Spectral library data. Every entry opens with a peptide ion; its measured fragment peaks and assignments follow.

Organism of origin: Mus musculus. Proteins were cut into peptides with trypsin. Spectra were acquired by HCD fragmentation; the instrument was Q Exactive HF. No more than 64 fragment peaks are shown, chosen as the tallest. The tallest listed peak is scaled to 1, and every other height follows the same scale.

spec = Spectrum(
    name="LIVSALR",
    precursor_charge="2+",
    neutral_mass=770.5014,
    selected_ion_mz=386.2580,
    peaks=[(149.045,0.01),(150.046,0.01),(158.092,0.02,"y1-NH3+"),(167.055,0.02),(168.056,0.01),(175.119,0.11,"y1+"),(185.165,0.02),(187.108,0.01,"int VS"),(199.180,0.59,"a2+"),(221.084,0.02),(222.085,0.04),(225.043,0.07),(226.043,0.07),(227.175,0.17,"b2+"),(239.094,0.03),(240.096,0.05),(240.134,0.03,"int VSA-H2O"),(258.144,0.02,"int VSA"),(271.177,0.04,"y2-NH3+"),(288.202,0.01,"y2+"),(296.105,0.03),(300.062,0.03),(338.929,0.01),(342.210,0.02,"y3-NH3+"),(343.231,0.01),(352.979,0.03),(359.239,0.04,"y3+"),(370.991,0.04),(371.227,0.01,"int IVSA"),(404.160,0.02),(429.247,0.02,"y4-NH3+"),(446.272,0.29,"y4+"),(527.328,0.03,"y5-H2O+"),(528.315,0.03,"y5-NH3+"),(545.340,1.00,"y5+"),(658.424,0.12,"y6+")]
)
How sure: 99%

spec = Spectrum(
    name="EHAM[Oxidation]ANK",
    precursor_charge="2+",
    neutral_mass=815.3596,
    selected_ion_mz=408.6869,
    peaks=[(140.071,0.12),(147.113,0.73,"y1+"),(156.078,0.06),(157.134,1.00),(157.150,0.07),(158.094,0.17),(166.062,0.08),(175.119,0.75),(176.083,0.05),(185.129,0.22),(201.125,0.06),(204.135,0.06),(207.114,0.22),(219.078,0.07),(221.103,0.32),(226.120,0.26),(235.109,0.24),(239.115,0.07,"a2+"),(243.113,0.07),(244.132,0.12,"y2-NH3+"),(249.098,0.44,"b2-H2O+"),(250.084,0.07),(251.069,0.12),(251.104,0.12),(261.158,0.17,"y2+"),(267.110,0.31,"b2+"),(268.128,0.09),(289.045,0.52),(294.180,0.27),(305.010,0.29),(311.076,0.08),(312.175,0.25),(320.135,0.28,"b3-H2O+"),(323.018,0.30),(332.196,0.13,"y3+"),(338.146,0.09,"b3+"),(344.170,0.19,"y6++"),(367.683,0.34),(374.187,0.12),(376.691,0.14,"precursor-CH4SO++"),(391.152,0.28),(391.214,0.11),(392.192,0.18),(399.218,0.08),(399.684,0.17,"precursor-H2O++"),(415.235,0.08,"y4-CH4SO+"),(467.176,0.12,"b4-H2O+"),(479.230,0.11,"y4+"),(486.265,0.28),(538.218,0.07,"b5-H2O+"),(550.272,0.24,"y5+"),(560.286,0.24),(631.314,0.71),(712.379,0.07)]
)
How sure: 99%

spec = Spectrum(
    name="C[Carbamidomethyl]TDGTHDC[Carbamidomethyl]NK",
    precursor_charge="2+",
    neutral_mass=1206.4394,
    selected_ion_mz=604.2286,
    peaks=[(143.081,0.19),(147.113,0.33,"y1+"),(153.798,0.11),(171.077,0.36),(189.069,0.51),(198.957,0.12),(216.081,0.17),(217.065,0.15),(226.118,0.14),(234.091,0.89,"a2+"),(244.073,0.13,"b2-H2O+"),(244.129,0.14,"y2-NH3+"),(258.147,0.14),(261.156,0.22,"y2+"),(262.086,0.36,"b2+"),(289.046,0.14),(359.099,0.17,"b3-H2O+"),(377.108,0.25,"b3+"),(404.160,0.21,"y3-NH3+"),(411.168,0.17),(416.178,0.20,"y7++"),(421.189,0.48,"y3+"),(515.203,0.11,"y9-H2O++"),(524.210,0.16,"y9++"),(526.185,0.14),(529.529,0.12),(536.216,0.57,"y4+"),(587.311,0.24),(595.227,0.16,"precursor-H2O++"),(595.716,0.59,"precursor-NH3++"),(673.272,0.50,"y5+"),(686.226,0.15),(774.318,0.17,"y6+"),(787.268,0.31,"b7+"),(831.344,0.68,"y7+"),(832.334,0.14),(928.345,0.19,"y8-H2O+"),(929.332,0.25,"y8-NH3+"),(946.371,1.00,"y8+"),(947.358,0.32),(1047.424,0.31,"y9+")]
)
How sure: 99%

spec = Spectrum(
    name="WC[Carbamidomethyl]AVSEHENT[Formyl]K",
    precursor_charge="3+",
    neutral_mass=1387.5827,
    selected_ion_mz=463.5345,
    peaks=[(143.117,0.07),(144.081,0.05),(147.113,0.43,"y1+"),(159.092,0.34,"immonium W"),(170.060,0.31),(171.114,0.03),(204.080,0.10),(220.108,0.39),(221.139,1.00),(232.075,0.09),(240.135,0.06),(249.135,0.43),(258.145,0.11,"y2-H2O+"),(276.155,0.08,"y2+"),(288.120,0.03),(311.123,0.03),(330.167,0.03),(334.225,0.04),(342.020,0.03),(347.193,0.19),(359.029,0.04),(360.029,0.12),(361.026,0.06),(362.219,0.13),(390.199,0.03,"y3+"),(401.203,0.03),(404.704,0.04),(407.710,0.03),(413.209,0.18),(413.710,0.72),(418.165,0.03),(430.088,0.08),(436.689,0.05,"y7++"),(439.726,0.03),(454.242,0.05),(479.223,0.05),(486.221,0.04,"y8++"),(519.238,0.04,"y4+"),(521.742,0.03,"y9++"),(522.250,0.03),(550.262,0.03),(551.267,0.03),(563.267,0.19),(564.271,0.21),(578.294,0.11),(579.296,0.16),(593.249,0.03,"y10-NH3++"),(601.766,0.04,"y10++"),(602.257,0.04),(613.250,0.04),(649.331,0.07),(650.335,0.16),(656.297,0.06,"y5+"),(658.335,0.03),(659.344,0.04),(676.351,0.33),(677.354,0.63),(679.306,0.04),(680.304,0.07),(779.376,0.11),(785.347,0.03,"y6+"),(826.397,0.04),(872.375,0.16,"y7+"),(971.439,0.07,"y8+")]
)
How sure: 90%